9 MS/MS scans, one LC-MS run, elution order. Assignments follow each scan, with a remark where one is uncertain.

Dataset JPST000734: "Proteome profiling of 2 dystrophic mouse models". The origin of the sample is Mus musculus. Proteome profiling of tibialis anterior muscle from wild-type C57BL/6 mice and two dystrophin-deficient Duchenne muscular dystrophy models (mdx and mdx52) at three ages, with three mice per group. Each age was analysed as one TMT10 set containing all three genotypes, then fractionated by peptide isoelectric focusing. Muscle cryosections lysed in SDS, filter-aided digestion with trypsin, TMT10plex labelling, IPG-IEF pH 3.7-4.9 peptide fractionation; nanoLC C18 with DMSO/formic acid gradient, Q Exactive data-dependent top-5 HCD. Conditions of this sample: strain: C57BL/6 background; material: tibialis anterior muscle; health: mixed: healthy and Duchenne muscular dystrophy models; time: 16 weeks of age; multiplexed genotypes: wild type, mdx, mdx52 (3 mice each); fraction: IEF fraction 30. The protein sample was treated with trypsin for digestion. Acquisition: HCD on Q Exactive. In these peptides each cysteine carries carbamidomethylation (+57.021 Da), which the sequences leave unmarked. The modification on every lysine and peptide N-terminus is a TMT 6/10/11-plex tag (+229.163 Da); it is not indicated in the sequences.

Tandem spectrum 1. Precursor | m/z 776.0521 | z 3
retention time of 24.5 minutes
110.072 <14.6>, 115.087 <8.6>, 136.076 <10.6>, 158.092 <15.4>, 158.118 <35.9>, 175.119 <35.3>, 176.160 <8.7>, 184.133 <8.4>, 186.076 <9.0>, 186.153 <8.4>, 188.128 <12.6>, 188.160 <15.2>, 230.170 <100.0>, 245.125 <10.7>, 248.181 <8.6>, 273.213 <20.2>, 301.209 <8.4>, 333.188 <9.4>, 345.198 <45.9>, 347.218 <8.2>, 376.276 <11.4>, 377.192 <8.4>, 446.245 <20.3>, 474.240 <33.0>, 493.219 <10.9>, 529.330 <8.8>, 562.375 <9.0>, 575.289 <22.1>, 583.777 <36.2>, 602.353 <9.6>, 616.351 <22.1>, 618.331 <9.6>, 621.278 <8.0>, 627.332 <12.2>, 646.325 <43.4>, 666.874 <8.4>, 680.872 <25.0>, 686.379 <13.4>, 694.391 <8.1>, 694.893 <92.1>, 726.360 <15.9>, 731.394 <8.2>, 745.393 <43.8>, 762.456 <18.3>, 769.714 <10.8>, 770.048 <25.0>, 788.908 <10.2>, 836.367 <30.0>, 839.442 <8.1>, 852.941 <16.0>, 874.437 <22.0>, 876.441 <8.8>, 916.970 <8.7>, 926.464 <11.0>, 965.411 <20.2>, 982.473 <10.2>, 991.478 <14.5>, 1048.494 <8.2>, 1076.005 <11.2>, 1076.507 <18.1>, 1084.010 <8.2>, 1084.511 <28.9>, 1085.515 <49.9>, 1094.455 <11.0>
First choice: DETAVEKEESQQCASR isolated at M+1 [0.99]
Labelled peaks:
158.092 y1-NH3+
175.119 y1+
230.170 whole tag
245.125 y2-NH3+
333.188 y3+
345.198 b1+
446.245 a2+
474.240 b2+
493.219 y4+
575.289 b3+
616.351 b7++
618.331 a4+
621.278 y5+
646.325 b4+
680.872 b8++
726.360 y10++
745.393 b5+
769.714 precursor-H2O+++
770.048 precursor-NH3+++
788.908 b10++
836.367 y7+
852.941 b11++
874.437 b6+
916.970 b12++
926.464 y14++
965.411 y8+
982.473 y15-NH3++
1094.455 y9+

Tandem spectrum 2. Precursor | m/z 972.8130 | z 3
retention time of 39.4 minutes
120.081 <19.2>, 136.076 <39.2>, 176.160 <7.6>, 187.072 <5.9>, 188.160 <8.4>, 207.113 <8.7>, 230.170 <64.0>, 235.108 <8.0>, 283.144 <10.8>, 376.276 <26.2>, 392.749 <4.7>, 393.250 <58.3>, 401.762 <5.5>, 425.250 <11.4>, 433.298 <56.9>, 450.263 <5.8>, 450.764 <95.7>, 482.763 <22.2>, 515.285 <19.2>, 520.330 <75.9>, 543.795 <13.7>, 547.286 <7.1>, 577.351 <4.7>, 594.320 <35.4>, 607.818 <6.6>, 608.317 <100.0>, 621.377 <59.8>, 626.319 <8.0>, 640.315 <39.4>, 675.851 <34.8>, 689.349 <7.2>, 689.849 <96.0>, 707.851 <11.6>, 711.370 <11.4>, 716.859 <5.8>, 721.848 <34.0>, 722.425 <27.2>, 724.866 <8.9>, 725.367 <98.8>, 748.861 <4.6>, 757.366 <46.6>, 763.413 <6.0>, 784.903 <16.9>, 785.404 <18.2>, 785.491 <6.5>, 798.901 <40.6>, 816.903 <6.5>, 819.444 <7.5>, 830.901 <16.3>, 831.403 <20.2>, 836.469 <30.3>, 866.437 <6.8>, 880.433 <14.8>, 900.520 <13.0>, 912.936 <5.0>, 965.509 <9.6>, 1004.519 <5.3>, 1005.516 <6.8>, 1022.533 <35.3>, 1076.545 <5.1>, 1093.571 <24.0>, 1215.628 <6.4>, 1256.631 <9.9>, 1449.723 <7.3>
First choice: M[Oxidation]KDDEGEYAFYAGENTTSGK [0.99]
Labelled peaks:
120.081 Imm-F
136.076 Imm-Y
187.072 int(EG)
207.113 int(YA-CO)
230.170 whole tag
235.108 int(YA)
376.276 y1+
425.250 b3++
433.298 y2+
482.763 b4++
520.330 y3+
547.286 b5++
621.377 y4+
640.315 b7++
721.848 b8++
722.425 y5+
748.861 b9-NH3++
757.366 b9++
785.491 b3-CH4SO+
819.444 y6-NH3+
830.901 b10++
831.403 b10++ isotope
836.469 y6+
900.520 b4-CH4SO+
965.509 y7+
1004.519 y8-H2O+
1005.516 y8-NH3+
1022.533 y8+
1076.545 b5-NH3+
1093.571 b5+
1215.628 b7-CH4SO+
1256.631 y10+
1449.723 b9-CH4SO+

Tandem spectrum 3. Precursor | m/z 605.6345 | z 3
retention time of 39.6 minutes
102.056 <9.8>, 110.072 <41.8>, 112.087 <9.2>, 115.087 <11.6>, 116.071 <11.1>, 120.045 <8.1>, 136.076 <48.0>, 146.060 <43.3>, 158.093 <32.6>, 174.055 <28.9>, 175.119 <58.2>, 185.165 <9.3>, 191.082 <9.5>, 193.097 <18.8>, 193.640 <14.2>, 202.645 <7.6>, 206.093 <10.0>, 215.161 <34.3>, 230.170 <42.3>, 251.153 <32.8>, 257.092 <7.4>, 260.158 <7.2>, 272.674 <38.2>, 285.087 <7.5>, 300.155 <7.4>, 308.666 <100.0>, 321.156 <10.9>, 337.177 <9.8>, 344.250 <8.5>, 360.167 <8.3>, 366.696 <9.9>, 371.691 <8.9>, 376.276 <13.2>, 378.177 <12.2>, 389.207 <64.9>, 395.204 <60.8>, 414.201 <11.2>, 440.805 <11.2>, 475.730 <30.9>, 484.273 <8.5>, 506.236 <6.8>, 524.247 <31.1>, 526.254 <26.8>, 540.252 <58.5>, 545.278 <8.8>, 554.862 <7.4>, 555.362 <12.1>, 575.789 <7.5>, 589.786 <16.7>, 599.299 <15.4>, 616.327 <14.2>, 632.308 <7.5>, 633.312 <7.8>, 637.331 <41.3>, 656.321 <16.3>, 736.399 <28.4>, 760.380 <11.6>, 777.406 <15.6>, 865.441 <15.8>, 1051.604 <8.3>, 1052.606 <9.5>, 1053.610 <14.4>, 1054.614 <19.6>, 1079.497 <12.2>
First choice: RDDGSW[Trp->Kynurenin]EVIEGYR [0.90]
Labelled peaks:
102.056 Imm-E
112.087 Imm-R-NH3
136.076 Imm-Y
158.093 y1-NH3+
175.119 y1+
193.640 b1++
230.170 whole tag
251.153 b2++
300.155 b3-NH3++
308.666 b3++
321.156 y2-NH3+
337.177 b4++
371.691 b5-H2O++
378.177 y3-NH3+
395.204 y3+
475.730 b6++
484.273 b2-NH3+
506.236 y4-H2O+
524.247 y4+
540.252 b7++
589.786 b8++
599.299 b3-NH3+
616.327 b3+
637.331 y5+
656.321 b4-NH3+
736.399 y6+
760.380 b5+
865.441 y7+
1079.497 b7+

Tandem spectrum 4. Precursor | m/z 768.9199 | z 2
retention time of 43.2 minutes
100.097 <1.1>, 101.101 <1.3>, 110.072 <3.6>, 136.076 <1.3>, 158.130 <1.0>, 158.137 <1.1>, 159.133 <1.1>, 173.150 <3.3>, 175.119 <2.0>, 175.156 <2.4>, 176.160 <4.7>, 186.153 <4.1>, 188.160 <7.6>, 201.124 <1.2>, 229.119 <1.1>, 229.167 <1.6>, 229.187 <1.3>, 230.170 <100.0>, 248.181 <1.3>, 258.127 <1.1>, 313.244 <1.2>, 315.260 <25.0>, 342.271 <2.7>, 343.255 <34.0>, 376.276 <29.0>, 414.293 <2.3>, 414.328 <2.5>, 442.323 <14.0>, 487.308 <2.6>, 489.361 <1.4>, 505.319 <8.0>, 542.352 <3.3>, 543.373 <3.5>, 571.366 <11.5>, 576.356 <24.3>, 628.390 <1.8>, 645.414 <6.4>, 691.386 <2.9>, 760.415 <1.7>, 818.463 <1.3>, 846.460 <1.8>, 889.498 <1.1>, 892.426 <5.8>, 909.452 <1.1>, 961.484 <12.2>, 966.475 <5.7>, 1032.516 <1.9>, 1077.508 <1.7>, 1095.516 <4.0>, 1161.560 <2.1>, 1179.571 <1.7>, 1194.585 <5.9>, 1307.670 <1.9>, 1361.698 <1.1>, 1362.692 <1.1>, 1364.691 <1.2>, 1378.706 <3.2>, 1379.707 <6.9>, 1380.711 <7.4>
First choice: IVEGW[Dioxidation]DAEK [0.90]
Labelled peaks:
201.124 int(VE-CO)
229.119 int(VE)
230.170 whole tag
315.260 a1+
343.255 b1+
376.276 y1+
414.328 a2+
442.323 b2+
487.308 y2-H2O+
505.319 y2+
543.373 a3+
571.366 b3+
576.356 y3+
628.390 b4+
691.386 y4+
818.463 a5+
846.460 b5+
892.426 y5-NH3+
909.452 y5+
961.484 b6+
966.475 y6+
1032.516 b7+
1077.508 y7-H2O+
1095.516 y7+
1161.560 b8+
1194.585 y8+

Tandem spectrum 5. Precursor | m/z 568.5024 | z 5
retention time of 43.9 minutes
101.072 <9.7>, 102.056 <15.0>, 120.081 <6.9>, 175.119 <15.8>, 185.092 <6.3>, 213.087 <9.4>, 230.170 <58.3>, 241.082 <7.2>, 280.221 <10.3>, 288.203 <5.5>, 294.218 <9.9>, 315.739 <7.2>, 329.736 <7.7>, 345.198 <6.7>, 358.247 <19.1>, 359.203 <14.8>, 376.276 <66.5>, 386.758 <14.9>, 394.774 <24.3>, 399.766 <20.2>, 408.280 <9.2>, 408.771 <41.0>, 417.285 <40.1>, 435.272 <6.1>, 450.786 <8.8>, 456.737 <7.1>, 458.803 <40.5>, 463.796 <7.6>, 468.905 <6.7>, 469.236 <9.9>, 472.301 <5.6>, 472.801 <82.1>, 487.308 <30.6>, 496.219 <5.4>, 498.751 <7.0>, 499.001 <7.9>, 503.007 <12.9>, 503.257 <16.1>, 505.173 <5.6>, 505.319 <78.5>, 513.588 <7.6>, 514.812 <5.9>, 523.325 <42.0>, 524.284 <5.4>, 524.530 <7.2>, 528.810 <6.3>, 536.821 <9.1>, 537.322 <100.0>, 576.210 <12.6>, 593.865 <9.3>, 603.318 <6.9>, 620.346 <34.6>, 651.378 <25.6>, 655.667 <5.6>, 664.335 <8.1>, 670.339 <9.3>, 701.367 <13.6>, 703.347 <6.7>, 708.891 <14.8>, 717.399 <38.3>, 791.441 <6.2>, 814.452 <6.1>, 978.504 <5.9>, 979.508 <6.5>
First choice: unidentified

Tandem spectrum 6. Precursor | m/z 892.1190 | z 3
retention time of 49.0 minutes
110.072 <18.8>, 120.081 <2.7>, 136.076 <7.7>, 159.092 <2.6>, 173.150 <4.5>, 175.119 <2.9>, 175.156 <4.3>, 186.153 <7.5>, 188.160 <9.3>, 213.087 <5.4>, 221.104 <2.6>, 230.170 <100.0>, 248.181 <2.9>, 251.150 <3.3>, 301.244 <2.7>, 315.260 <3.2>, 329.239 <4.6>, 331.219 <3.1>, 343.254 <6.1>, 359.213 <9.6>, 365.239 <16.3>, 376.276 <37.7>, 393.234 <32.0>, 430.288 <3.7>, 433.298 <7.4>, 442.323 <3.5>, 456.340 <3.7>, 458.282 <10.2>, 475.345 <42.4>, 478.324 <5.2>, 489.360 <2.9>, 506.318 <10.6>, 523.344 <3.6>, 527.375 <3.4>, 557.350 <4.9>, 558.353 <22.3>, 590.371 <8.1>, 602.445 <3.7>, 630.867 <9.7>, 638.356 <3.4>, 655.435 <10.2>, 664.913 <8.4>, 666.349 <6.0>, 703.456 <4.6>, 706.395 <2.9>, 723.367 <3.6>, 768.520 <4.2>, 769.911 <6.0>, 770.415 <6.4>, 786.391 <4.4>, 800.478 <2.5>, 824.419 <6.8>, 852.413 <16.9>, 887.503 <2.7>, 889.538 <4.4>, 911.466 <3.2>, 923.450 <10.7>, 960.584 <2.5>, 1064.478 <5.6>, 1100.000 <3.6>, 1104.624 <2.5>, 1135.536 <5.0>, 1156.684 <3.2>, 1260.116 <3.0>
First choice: YICGEAPDYDRSQWLDVK isolated at M+1 [0.99]
Labelled peaks:
136.076 Imm-Y
159.092 Imm-W
213.087 int(PD)
230.170 whole tag
365.239 a1+
376.276 y1+
393.234 b1+
475.345 y2+
478.324 a2+
506.318 b2+
590.371 y3+
630.867 y8++
638.356 a3+
666.349 b3+
703.456 y4+
723.367 b4+
769.911 y10++
770.415 y10++ isotope
824.419 a5+
852.413 b5+
889.538 y5+
911.466 y13++
923.450 b6+
1100.000 b16++
1104.624 y7+
1135.536 b8+

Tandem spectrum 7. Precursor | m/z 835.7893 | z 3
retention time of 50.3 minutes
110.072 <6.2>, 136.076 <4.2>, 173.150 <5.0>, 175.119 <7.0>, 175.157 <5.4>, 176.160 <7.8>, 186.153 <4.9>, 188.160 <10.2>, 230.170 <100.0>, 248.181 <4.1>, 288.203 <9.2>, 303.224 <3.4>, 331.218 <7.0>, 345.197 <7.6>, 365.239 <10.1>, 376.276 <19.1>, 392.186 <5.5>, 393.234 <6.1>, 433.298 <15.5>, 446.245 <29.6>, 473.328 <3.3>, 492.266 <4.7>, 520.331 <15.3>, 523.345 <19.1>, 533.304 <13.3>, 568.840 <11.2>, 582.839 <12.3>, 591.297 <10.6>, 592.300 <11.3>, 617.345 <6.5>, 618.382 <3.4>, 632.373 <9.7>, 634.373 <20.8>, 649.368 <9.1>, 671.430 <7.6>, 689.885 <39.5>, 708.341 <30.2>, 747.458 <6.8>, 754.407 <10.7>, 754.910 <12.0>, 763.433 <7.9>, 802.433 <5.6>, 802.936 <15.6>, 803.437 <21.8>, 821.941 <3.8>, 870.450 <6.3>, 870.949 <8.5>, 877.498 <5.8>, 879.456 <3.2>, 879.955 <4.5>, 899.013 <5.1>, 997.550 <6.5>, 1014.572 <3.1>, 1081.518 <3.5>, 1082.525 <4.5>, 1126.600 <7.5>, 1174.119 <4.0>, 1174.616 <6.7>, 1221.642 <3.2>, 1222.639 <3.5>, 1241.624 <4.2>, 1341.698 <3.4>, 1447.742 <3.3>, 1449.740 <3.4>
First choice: TDFDKVVDEYSLNSGK isolated at M+1 [0.99]
Labelled peaks:
136.076 Imm-Y
230.170 whole tag
303.224 a1+
331.218 b1+
376.276 y1+
433.298 y2+
446.245 b2+
520.331 y3+
533.304 b5++
582.839 b6++
617.345 y4-NH3+
632.373 b7++
634.373 y4+
671.430 int(DKVV)
689.885 b8++
708.341 b4+
747.458 y5+
754.407 b9++
754.910 b9++ isotope
870.450 b11-H2O++
870.949 b11-NH3++
879.456 b11++
879.955 b11++ isotope
899.013 y12++
997.550 y7+
1126.600 y8+
1241.624 y9+

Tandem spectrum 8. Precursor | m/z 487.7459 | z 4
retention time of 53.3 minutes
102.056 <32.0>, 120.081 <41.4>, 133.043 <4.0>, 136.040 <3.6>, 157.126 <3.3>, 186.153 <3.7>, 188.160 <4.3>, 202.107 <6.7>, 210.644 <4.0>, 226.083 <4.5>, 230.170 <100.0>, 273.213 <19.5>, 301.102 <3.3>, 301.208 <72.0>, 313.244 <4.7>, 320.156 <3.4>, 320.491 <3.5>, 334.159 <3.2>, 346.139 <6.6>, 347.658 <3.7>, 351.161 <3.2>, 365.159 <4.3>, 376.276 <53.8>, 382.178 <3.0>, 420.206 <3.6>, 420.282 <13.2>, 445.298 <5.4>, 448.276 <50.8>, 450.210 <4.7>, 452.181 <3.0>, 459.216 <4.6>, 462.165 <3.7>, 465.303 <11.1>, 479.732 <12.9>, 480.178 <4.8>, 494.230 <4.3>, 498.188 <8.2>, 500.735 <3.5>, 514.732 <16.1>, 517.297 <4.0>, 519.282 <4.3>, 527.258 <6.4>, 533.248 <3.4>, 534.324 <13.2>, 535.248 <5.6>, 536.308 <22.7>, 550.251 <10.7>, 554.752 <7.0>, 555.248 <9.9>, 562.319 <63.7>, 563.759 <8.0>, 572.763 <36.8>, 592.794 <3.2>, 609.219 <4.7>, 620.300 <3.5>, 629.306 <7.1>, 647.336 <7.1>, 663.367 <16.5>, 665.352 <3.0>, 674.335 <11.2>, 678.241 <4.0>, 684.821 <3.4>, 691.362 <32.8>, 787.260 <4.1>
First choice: AFNELGEALAECK, carrying a calcium ion in place of two protons (+37.947 Da) at an undetermined site [0.90]
Labelled peaks:
102.056 Imm-E
120.081 Imm-F
133.043 Imm-C(cam)
230.170 whole tag
273.213 a1+
301.208 b1+
376.276 y1+
420.282 a2+
448.276 b2+
479.732 y6++
519.282 y2-NH3+
534.324 a3+
535.248 y7-H2O++
536.308 y2+
562.319 b3+
563.759 y8-H2O++
572.763 y8++
620.300 y9-H2O++
629.306 y9++
663.367 a4+
674.335 b4-NH3+
684.821 y10-H2O++
691.362 b4+

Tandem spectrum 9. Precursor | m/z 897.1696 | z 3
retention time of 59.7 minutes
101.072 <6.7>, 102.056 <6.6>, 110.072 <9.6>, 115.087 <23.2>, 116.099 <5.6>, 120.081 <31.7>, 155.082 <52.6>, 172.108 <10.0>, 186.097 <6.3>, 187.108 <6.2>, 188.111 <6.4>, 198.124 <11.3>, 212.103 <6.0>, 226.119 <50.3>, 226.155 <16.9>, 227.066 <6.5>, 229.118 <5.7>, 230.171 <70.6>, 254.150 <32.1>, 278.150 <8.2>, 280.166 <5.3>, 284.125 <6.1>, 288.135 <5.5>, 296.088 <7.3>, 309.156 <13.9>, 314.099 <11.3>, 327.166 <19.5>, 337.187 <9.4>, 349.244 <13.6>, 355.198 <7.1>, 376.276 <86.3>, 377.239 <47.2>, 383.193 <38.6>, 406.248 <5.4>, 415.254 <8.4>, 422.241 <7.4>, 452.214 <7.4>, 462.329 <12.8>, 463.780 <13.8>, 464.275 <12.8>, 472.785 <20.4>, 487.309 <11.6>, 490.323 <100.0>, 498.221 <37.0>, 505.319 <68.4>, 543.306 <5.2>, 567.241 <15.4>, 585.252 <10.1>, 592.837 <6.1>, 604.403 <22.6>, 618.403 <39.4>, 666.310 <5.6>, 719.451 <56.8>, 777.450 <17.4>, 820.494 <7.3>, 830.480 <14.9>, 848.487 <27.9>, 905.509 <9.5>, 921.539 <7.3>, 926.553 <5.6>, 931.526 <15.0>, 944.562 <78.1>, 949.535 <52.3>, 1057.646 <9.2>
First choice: FLPW[Trp->Kynurenin]ATPGVEDSVLPQTLEK [0.90]
Labelled peaks:
101.072 Imm-Q
102.056 Imm-E
120.081 Imm-F
155.082 int(PG)
187.108 int(SV)
198.124 int(PQ-CO)
226.119 int(PQ)
229.118 int(VE)
230.171 whole tag
254.150 int(PGV)
288.135 int(PW[Trp->Kynurenin])
309.156 int(PQT-H2O)
327.166 int(PQT)
349.244 a1+
355.198 int(TPGV)
376.276 y1+
377.239 b1+
383.193 int(PGVE)
415.254 y5-H2O++
462.329 a2+
463.780 y6-H2O++
464.275 y6-NH3++
472.785 y6++
487.309 y2-H2O+
490.323 b2+
498.221 int(PGVED)
505.319 y2+
585.252 int(PGVEDS)
618.403 y3+
719.451 y4+
777.450 b4+
820.494 a5+
830.480 b5-H2O+
848.487 b5+
921.539 a6+
926.553 y6-H2O+
931.526 b6-H2O+
944.562 y6+
949.535 b6+
1057.646 y7+